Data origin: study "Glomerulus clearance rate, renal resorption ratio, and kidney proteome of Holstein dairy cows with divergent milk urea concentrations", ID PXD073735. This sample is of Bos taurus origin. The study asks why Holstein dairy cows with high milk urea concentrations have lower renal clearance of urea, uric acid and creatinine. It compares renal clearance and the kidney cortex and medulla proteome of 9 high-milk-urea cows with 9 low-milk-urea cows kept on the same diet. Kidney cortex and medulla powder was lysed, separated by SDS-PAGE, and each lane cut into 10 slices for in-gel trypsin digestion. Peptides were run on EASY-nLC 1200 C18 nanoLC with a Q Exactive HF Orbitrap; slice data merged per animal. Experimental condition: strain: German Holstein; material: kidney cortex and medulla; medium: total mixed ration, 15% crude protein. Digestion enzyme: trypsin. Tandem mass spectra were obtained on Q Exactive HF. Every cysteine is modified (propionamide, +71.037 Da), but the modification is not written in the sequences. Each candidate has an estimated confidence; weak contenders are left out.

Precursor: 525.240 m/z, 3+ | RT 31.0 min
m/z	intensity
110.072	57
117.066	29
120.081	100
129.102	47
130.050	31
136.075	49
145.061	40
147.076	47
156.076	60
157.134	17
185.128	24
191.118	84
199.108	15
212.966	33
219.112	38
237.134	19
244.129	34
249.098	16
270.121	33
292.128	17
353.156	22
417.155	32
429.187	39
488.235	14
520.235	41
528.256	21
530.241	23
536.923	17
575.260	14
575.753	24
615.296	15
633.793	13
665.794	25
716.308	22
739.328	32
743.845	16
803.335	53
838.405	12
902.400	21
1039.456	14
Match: SGVYQHVSGEIM[+15.9949]GGH (99%)
PTMs: oxidation on M12 | Formula: C66H100N20O23S | Calculated mass: 1572.6991 Da | Backbone bonds with an ion: 11 of 14 | Observed mass: 1572.698 Da | Peptide ends: one end was not made by the enzyme
Marked peaks:
mz,ion
110.072,imm(H)
117.066,a2
136.075,imm(Y)
145.061,b2
156.076,y1
237.134,internal HV
244.129,b3
270.121,y3
292.128,internal YQ
353.156,y4-CH4SO
417.155,y4
429.187,internal YQH
488.235,y10-CH4SO++
520.235,y10++
528.256,internal VYQH
530.241,y5
575.260,y11-H2O++
575.753,y11-NH3++
633.793,y12-CH4SO++
665.794,y12++
716.308,y7
743.845,y14++
803.335,y8
838.405,y9-CH4SO
902.400,y9
1039.456,y10